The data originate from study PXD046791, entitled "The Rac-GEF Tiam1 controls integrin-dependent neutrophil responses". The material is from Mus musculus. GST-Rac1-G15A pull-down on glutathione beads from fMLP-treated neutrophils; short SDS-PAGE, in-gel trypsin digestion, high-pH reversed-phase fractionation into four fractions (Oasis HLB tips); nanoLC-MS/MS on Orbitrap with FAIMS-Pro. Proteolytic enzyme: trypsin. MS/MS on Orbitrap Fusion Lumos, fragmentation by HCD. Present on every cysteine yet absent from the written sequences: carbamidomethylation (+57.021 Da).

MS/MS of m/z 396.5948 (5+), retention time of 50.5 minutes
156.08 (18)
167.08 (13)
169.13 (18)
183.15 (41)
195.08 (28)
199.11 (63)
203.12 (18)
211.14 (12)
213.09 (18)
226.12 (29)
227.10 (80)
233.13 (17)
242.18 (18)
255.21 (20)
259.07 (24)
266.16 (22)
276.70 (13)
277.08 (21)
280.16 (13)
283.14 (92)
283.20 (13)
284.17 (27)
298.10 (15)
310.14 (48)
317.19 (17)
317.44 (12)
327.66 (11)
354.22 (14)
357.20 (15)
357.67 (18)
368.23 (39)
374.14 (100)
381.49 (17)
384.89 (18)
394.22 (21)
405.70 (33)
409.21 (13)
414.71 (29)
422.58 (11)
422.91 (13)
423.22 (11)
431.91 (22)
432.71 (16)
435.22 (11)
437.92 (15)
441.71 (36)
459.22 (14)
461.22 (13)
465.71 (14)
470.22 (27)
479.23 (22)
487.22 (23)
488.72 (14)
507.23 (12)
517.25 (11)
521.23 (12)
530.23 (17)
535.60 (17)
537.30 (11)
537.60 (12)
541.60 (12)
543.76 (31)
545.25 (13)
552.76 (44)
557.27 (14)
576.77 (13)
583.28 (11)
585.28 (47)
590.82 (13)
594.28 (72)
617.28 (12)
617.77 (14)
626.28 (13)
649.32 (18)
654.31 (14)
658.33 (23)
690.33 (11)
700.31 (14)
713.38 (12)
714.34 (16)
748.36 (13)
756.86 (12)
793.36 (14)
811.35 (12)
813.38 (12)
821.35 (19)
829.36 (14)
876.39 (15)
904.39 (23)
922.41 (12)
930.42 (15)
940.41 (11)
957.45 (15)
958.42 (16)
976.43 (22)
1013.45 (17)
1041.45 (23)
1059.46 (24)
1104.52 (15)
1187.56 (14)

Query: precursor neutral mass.
1977.938 Da, where the mass equals 5 times (m/z − 1.00728).

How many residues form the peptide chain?
Peptide length = 15 residues.

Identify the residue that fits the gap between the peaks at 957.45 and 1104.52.
Observed difference: 147.07. Matching residue: phenylalanine (F). Residue mass: 147.07.

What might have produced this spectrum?
LPEM(ox)LKM(ox)FEDRLCHK (almost certain, 99%)

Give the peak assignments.
mz,ion
183.15,a2+
211.14,b2+
266.16,y2-H2O+
284.17,y2+
357.20,y5++
405.70,y6-H2O++
414.71,y6++
423.22,b4-CH4SO+
459.22,a4+
470.22,y7-H2O++
479.23,y7++
487.22,b4+
543.76,y8-H2O++
552.76,y8++
594.28,y9-CH4SO++
617.28,y9-H2O++
617.77,y9-H2O++ iso1
626.28,y9++
658.33,y10-CH4SO++
690.33,y10++
713.38,y5+
876.39,y13-NH3++
957.45,y7+
1104.52,y8+
1187.56,y9-CH4SO+

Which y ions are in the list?
y2, y5, y6, y7, y8, y9 and y10.

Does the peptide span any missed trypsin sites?
2, on the C-terminal side of K6 and R11.

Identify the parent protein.
Glutathione S-transferase class-mu 26 kDa isozyme (P08515, Schistosoma japonicum), residues 126 to 140.

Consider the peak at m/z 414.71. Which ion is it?
Peak at m/z 414.71, assigned y6++: the last 6 residues (DRLCHK), charge 2+.